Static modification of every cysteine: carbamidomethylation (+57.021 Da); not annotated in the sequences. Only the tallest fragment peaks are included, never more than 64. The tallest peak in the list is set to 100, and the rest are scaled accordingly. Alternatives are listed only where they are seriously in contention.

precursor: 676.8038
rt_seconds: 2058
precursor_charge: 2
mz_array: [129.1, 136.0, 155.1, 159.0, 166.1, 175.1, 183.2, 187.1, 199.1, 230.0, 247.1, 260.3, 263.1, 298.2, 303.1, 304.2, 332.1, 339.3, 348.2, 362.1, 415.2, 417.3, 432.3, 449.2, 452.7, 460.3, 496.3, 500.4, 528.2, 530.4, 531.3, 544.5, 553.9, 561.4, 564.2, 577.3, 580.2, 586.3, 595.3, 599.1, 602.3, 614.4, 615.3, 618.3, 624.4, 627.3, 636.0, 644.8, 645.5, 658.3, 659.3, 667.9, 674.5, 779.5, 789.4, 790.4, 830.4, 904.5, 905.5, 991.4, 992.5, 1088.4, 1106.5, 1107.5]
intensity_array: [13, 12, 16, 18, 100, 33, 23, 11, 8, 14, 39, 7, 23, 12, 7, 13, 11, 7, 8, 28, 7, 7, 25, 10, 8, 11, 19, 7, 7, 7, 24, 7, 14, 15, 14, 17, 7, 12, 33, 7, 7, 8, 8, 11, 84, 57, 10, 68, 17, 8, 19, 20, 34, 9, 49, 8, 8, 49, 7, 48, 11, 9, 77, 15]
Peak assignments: y9 (1106.5); y10^2 (627.3); y6 (789.4); y7 (904.5); y8 (991.4); b2 (247.1); y5 (674.5); y1 (175.1); b3 (362.1); y3 (432.3); prec-H2O^2 (667.9); y8^2 (496.3); y9 isotope (1107.5); y4 (561.4); y9^2 (553.9); b5 (564.2); y2 (304.2); y10-H2O^2 (618.3); y8 isotope (992.5); b4 (449.2); y7^2 (452.7); y6 isotope (790.4); y7 isotope (905.5); y3-NH3 (415.2)
Interpretation: VM[Oxidation]DSN[Deamidated]DLEKER (confident)
Modified residues: oxidation on M2 and deamidation on N5
Formula: C53H89N15O24S
Error: +0.4 ppm
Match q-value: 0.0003
Residues the ladder does not order: none

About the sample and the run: Material from Salmonella phage SPN3US was analysed. Proteins were digested with trypsin. Measurements were performed with Orbitrap Fusion Lumos as the instrument. Fragment masses are of low resolution, good to about 0.5 m/z.